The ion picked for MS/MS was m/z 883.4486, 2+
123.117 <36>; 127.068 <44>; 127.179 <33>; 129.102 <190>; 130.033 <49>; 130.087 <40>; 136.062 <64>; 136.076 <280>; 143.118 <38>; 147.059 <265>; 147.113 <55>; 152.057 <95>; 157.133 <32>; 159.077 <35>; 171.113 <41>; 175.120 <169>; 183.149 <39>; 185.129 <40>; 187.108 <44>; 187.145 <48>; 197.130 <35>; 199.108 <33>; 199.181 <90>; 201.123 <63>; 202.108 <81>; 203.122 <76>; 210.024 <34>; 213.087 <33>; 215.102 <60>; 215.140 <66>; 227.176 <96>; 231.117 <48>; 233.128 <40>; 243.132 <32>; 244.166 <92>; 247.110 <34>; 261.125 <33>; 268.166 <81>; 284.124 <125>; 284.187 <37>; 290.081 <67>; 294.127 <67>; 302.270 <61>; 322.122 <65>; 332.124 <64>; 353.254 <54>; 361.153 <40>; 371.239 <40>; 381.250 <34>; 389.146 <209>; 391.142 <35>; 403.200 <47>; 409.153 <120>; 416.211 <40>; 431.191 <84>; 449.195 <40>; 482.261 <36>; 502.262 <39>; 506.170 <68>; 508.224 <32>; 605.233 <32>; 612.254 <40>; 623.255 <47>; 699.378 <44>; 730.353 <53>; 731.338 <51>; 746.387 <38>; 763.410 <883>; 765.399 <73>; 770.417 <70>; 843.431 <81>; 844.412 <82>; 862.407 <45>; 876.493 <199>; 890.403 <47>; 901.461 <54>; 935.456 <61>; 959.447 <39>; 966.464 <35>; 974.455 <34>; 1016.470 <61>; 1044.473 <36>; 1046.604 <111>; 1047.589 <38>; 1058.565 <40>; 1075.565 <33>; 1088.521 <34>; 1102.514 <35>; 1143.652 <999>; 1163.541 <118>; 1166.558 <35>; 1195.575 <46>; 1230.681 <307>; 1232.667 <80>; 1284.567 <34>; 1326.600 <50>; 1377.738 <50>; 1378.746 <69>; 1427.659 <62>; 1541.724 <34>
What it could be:
  VDC[+71.0371]FSPGLIPSSGLFR [0.90]
Chemical formula: C80H124N20O23S; Theoretical neutral mass: 1764.8869 Da; Mass error: -2.4 ppm; Intensity explained: 43%; Cleavages seen: 8 of 15; From protein: protochlorophyllide reductase (Esi_0290_0015, D7FVG7); Protein positions: 248-263; Taxon: Ectocarpus siliculosus
Peak identities: 175.120 is y1, 763.410 is y7, 876.493 is y8, 1046.604 is y10, 1143.652 is y11, 1230.681 is y12, 1377.738 is y13, 215.102 is b2, 389.146 is b3, 623.255 is b5, 890.403 is b8, 746.387 is y7-NH3, 605.233 is b5-H2O, 187.108 is a2, 361.153 is a3, 862.407 is a8, 268.166 is internal PGL, 381.250 is internal PGLI, 391.142 is internal C[+71.0371]FS-H2O, 409.153 is internal C[+71.0371]FS, 1378.746 is y13 13C

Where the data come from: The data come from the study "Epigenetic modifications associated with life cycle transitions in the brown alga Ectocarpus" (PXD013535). In terms of species, the sample is from Ectocarpus siliculosus. Sample details: strain: Ec32; material: histones from isolated nuclei; extract: acid-extracted histones, SDS-PAGE gel band, protease digest. The sample was digested using trypsin. The mass spectrometer used was Q Exactive HF-X, with HCD as the fragmentation method.